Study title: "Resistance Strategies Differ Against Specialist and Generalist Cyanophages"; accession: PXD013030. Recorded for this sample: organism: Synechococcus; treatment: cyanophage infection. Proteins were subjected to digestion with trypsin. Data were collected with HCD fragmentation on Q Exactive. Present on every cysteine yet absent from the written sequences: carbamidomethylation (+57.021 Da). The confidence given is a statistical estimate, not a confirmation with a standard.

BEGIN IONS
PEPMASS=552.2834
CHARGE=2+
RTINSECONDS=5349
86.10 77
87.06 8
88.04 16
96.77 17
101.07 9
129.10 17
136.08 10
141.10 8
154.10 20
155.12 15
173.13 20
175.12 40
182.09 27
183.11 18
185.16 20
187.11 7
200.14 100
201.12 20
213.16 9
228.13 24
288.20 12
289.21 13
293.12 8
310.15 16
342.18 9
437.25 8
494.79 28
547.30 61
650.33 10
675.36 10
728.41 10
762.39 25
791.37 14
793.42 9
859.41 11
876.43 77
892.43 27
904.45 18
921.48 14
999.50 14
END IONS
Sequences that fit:
1) NINSQPFQR	0.99
PTMs: none | Calculated mass: 1102.5520 Da | Precursor mass error: +0.3 ppm | Intensity explained: 51% | Bonds covered: 5 of 8 | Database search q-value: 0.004 | Neutral mass: 1102.552 Da | Termini: one end was not made by the enzyme | Residues the ladder does not order: N1-I2, P6-Q8
Explained peaks: imm(L/I) = 86.10 | a1 = 87.06 | imm(Q) = 101.07 | y1 = 175.12 | a2 = 200.14 | b2 = 228.13 | b3 = 342.18 | y4 = 547.30 | y5 = 675.36 | y6 = 762.39 | y7-NH3 = 859.41 | y7 = 876.43